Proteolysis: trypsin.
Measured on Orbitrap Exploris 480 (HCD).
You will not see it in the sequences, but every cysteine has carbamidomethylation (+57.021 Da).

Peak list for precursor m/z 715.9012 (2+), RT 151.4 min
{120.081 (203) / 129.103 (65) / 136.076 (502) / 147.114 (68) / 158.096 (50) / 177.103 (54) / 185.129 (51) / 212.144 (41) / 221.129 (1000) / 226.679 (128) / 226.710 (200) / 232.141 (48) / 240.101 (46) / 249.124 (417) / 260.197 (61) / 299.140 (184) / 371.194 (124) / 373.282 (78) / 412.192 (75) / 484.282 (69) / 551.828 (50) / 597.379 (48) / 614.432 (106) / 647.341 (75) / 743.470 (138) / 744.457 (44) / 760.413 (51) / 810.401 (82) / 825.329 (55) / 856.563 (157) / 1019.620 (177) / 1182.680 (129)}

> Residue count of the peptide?
Number of residues: 11.

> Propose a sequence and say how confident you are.
TFYYLEQLILK
Posterior probability: 99%

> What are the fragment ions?
120.081 = immonium F, 129.103 = y1-H2O, 136.076 = immonium Y, 147.114 = y1, 221.129 = a2, 249.124 = b2, 260.197 = y2, 371.194 = internal-LEQ, 373.282 = y3, 412.192 = b3, 484.282 = internal-LEQL, 614.432 = y5, 743.470 = y6, 856.563 = y7, 1019.620 = y8, 1182.680 = y9

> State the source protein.
60S ribosomal export protein NMD3 (NMD3, Q96D46), residues 168 to 178.